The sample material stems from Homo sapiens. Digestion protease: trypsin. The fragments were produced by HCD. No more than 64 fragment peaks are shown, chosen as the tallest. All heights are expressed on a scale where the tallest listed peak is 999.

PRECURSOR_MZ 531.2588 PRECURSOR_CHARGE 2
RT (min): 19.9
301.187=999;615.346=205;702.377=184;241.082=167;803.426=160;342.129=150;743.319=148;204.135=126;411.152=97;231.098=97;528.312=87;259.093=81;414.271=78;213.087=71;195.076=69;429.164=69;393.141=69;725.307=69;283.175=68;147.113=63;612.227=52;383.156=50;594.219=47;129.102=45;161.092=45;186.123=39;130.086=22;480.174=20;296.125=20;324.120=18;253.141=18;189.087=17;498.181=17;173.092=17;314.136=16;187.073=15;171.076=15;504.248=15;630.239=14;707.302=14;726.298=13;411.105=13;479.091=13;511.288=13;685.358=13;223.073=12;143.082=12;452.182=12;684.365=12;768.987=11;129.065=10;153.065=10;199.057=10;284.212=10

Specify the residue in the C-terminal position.
Lysine, K.

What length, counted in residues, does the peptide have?
Peptide length = 10 residues.

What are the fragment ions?
129.102  y1-H2O
130.086  y1-NH3
147.113  y1
161.092  int TS-CO
171.076  int TS-H2O
186.123  y2-H2O
189.087  int TS
204.135  y2
231.098  a2
241.082  b2-H2O
259.093  b2
283.175  y3-H2O
301.187  y3
342.129  b3-H2O
414.271  y4
429.164  b4-H2O
511.288  y5-NH3
528.312  y5
615.346  y6
630.239  b6-H2O
684.365  y7-H2O
685.358  y7-NH3
702.377  y7
743.319  b7-H2O
803.426  y8

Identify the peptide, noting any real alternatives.
* EETSSNLPGK: 99%

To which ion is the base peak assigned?
You are looking at y3 at m/z 301.187, which corresponds to the last 3 residues (PGK), charge 1+.